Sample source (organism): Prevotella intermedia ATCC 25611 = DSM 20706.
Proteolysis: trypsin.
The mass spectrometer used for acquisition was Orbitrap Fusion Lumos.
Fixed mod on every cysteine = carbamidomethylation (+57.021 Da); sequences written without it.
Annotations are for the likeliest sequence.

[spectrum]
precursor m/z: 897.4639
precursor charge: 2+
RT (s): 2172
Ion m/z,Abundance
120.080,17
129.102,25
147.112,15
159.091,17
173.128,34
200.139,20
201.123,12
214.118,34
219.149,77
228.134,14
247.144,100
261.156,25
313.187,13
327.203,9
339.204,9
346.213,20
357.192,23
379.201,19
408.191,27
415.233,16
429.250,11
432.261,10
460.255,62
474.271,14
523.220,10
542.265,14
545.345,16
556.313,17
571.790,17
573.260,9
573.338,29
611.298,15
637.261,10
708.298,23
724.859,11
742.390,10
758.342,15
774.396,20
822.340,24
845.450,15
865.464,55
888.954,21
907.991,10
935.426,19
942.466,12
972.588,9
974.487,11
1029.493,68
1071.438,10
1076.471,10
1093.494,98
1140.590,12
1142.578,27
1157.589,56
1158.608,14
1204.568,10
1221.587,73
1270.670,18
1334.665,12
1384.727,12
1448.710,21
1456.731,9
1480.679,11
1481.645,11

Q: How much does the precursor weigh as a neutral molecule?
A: The neutral mass is 1792.913 Da, from (m/z − 1.00728) × 2.

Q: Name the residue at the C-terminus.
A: K, lysine.

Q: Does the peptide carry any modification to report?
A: Yes. Mods: oxidation on M14.

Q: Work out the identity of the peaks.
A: 147.112 = y1 +K | 261.156 = y2 +N | 408.191 = y3 +M[+15.9949] | 523.220 = y4 +D | 637.261 = y5 +N | 708.298 = y6 +A | 822.340 = y7 +N | 935.426 = y8 +L | 1093.494 = y10 +SA | 1221.587 = y11 +K | 611.298 = y11^2+ | 1334.665 = y12 +I | 1448.710 = y13 +N | 724.859 = y13^2+ | 774.396 = y14^2+ +V | 247.144 = b2 +FV | 346.213 = b3 +V | 460.255 = b4 +N | 573.338 = b5 +I | 972.588 = b9 | 129.102 = y1-H2O | 573.260 = y5-CH4SO | 758.342 = y7-CH4SO | 942.466 = y9-CH4SO | 1029.493 = y10-CH4SO | 1076.471 = y10-NH3 | 1157.589 = y11-CH4SO | 1204.568 = y11-NH3 | 1270.670 = y12-CH4SO | 1384.727 = y13-CH4SO | 556.313 = b5-NH3 | 219.149 = a2 | 432.261 = a4 | 545.345 = a5 | 865.464 = parent-CH4SO^2+ | 888.954 = parent-NH3^2+ | 200.139 = internal NI-CO | 214.118 = internal VN | 228.134 = internal NI | 313.187 = internal VVN | 327.203 = internal VNI | 120.080 = immonium F

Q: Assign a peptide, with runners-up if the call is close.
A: FVVNIKSALNANDM[+15.9949]NK
Confidence in the match: 99%